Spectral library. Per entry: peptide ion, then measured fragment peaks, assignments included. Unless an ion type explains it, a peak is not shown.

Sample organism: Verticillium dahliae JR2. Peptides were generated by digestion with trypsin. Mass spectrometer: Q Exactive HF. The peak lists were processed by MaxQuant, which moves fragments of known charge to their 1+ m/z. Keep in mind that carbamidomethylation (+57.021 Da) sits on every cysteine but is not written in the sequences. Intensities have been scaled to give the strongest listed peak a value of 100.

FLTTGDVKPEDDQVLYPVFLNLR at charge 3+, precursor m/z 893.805
```text
858.521; 100 (y7)
1021.584; 43 (y8)
1134.669; 32 (y9)
662.400; 15 (y5)
233.165; 14 (a2)
261.160; 11 (b2)
1446.682; 9 (b13)
761.471; 7 (y6)
1318.611; 5 (b12)
1817.947; 5 (y15)
734.371; 4 (b7)
197.129; 4 (int(PV))
1233.747; 4 (y10)
684.281; 3 (int(PEDDQV))
362.207; 3 (b3)
716.359; 3 (b7-18)
344.198; 3 (b3-18)
457.157; 2 (int(PEDD))
1545.726; 2 (b14)
375.153; 2 (int(TTGD))
402.244; 2 (y3)
841.495; 2 (y7-17)
203.103; 2 (int(TT))
1088.547; 2 (b10)
862.469; 2 (b8)
274.104; 2 (int(TGD))
511.291; 2 (y8^2)
635.305; 2 (b6)
342.130; 2 (int(PED))
445.244; 2 (b4-18)
1658.838; 2 (b15)
941.517; 1 (b9-18)
244.093; 1 (int(DQ))
617.297; 1 (b6-18)
715.341; 1 (b13-17^2)
185.092; 1 (int(TT-18))
228.135; 1 (int(QV))
215.140; 1 (int(LT))
773.372; 1 (b14^2)
385.220; 1 (y3-17)
1821.879; 1 (b16)
227.103; 1 (int(PE))
```
Probability correct: 99%